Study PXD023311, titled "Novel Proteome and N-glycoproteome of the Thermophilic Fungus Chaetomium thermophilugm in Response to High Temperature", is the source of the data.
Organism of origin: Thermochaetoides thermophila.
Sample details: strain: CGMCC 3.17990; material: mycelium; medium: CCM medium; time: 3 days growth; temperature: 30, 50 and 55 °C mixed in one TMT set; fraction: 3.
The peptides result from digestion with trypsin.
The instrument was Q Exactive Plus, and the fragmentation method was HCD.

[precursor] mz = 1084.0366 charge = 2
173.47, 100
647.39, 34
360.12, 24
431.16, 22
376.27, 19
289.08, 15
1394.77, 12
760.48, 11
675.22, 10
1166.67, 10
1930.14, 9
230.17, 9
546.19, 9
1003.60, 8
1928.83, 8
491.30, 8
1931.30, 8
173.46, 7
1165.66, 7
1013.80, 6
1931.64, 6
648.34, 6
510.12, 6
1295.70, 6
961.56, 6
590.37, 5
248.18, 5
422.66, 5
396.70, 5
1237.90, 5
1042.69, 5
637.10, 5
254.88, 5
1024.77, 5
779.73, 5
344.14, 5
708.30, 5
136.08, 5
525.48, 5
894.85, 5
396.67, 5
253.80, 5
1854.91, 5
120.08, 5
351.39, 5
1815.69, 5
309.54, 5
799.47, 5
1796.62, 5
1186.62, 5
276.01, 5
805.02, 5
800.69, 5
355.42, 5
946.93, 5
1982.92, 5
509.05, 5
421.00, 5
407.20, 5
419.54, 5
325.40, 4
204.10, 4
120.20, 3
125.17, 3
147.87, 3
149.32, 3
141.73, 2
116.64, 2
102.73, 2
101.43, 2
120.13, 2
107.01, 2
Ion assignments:
376.27: y(1)
491.30: y(2)
590.37: y(3)
647.39: y(4)
760.48: y(5)
1165.66: y(8)
289.08: b(2)
360.12: b(3)
431.16: b(4)
546.19: b(5)
675.22: b(6)
344.14: int(DEV)
136.08: Imm-Y
230.17: tag ion
Proposed peptides:
  [Acetyl]-MDAADEVDLYELLGVDK[TMT6plex], high, 99%
Modifications: acetylation on the N-terminus and a TMT 6/10/11-plex tag on K17
Precursor mass error: -0.9 ppm
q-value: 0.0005
Precursor neutral mass: 2166.059 Da